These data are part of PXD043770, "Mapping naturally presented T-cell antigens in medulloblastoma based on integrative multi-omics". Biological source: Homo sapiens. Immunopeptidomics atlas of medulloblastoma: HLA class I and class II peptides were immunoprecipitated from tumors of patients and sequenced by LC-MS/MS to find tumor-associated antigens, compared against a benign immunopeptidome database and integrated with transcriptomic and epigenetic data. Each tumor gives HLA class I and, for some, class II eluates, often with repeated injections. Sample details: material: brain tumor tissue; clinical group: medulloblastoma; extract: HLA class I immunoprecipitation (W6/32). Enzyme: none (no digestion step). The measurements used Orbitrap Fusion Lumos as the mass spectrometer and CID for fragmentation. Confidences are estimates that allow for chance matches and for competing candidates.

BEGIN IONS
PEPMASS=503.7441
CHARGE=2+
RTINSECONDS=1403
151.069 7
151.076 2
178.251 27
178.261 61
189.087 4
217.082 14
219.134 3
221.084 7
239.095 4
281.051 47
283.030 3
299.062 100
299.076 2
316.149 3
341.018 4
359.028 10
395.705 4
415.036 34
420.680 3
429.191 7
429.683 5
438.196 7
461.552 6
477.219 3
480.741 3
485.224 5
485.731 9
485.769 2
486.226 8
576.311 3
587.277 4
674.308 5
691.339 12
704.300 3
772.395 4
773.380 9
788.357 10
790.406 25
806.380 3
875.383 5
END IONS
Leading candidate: SEVDRSNSL, 99%
Modifications: none; Calculated mass: 1005.4727 Da; Backbone bonds with an ion: 7 of 8; Protein match: Protocadherin-18 (PCDH18, Q9HCL0); Precursor neutral mass: 1005.474 Da; Residues whose order the peaks leave open: S1-E2
Peak annotations:
- 219.13: y2
- 576.31: y5
- 691.34: y6
- 790.41: y7
- 395.71: y7++
- 217.08: b2
- 316.15: b3
- 587.28: b5
- 674.31: b6
- 788.36: b7
- 875.38: b8
- 438.20: b8++
- 772.40: y7-H2O
- 773.38: y7-NH3
- 429.19: b8-H2O++
- 429.68: b8-NH3++
- 189.09: a2